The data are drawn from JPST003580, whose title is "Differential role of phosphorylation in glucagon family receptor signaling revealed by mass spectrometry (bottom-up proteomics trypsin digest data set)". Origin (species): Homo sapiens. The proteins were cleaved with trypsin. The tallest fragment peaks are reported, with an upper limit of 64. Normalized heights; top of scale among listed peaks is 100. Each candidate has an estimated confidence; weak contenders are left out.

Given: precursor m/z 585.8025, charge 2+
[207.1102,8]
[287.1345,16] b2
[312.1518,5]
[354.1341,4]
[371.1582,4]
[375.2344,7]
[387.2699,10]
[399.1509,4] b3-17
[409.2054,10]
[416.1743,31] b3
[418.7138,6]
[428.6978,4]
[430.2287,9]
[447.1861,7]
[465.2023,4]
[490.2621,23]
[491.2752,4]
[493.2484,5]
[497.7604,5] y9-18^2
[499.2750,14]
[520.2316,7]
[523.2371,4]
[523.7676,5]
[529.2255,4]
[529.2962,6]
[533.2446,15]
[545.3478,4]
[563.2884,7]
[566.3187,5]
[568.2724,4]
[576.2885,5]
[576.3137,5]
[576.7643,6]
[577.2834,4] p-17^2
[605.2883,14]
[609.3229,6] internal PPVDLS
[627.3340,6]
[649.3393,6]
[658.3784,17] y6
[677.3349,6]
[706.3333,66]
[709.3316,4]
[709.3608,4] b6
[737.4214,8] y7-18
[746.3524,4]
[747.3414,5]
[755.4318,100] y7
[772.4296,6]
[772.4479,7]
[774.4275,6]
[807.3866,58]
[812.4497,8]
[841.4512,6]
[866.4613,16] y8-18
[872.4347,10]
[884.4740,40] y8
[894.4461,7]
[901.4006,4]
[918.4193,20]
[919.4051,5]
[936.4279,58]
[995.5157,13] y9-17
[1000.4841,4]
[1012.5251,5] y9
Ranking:
1) [Carbamidomethyl]-TQEPPVDLSK (prob. 80%)
Neutral mass: 1169.590 Da